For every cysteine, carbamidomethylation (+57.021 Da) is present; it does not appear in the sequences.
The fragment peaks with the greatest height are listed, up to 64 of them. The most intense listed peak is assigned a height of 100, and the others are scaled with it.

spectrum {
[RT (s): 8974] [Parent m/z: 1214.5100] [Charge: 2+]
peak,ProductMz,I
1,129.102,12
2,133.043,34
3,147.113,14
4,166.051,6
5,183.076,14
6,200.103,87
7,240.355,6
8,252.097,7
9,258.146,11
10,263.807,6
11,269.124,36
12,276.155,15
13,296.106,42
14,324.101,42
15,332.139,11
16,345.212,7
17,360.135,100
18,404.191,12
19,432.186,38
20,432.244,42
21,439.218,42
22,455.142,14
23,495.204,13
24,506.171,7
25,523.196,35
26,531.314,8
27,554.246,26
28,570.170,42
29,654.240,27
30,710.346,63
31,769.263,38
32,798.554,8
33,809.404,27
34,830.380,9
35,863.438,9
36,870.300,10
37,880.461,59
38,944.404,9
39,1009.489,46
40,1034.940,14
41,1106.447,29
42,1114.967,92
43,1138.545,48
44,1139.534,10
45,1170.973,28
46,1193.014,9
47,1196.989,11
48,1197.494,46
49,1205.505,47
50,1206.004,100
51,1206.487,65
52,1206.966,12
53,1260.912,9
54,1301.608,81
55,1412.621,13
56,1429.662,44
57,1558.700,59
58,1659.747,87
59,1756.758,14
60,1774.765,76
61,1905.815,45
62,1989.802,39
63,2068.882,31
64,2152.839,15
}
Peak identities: 147.113 = y1; 276.155 = y2; 439.218 = y3; 554.246 = y4; 710.346 = y5; 809.404 = y6; 880.461 = y7; 1009.489 = y8; 1138.545 = y9; 1301.608 = y10; 1429.662 = y11; 1558.700 = y12; 1659.747 = y13; 830.380 = y13²⁺; 1774.765 = y14; 1905.815 = y15; 2068.882 = y16; 1034.940 = y16²⁺; 1114.967 = y17²⁺; 200.103 = b2; 360.135 = b3; 523.196 = b4; 654.240 = b5; 769.263 = b6; 870.300 = b7; 1989.802 = b16; 2152.839 = b17; 129.102 = y1-H2O; 258.146 = y2-H2O; 863.438 = y7-NH3; 1412.621 = y11-NH3; 1756.758 = y14-H2O; 944.404 = y15-H2O²⁺; 1106.447 = y17-NH3²⁺; 183.076 = b2-NH3; 506.171 = b4-NH3; 332.139 = a3; 495.204 = a4; 1205.505 = precursor-H2O²⁺; 1206.004 = precursor-NH3²⁺; 296.106 = int(CY-CO); 324.101 = int(CY); 455.142 = int(CYM); 570.170 = int(CYMD); 133.043 = C(cam) immonium
ID: AQCYMDTEQYEEAVRDYEK 99%
Elemental formula: C102H150N26O39S2
Theoretical neutral mass: 2426.9995 Da
Protein match: DnaJ homolog subfamily C member 7 (DNAJC7, Q99615)
Location: 335-353

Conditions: The material is from Homo sapiens. Digest: trypsin. The method of fragmentation was HCD.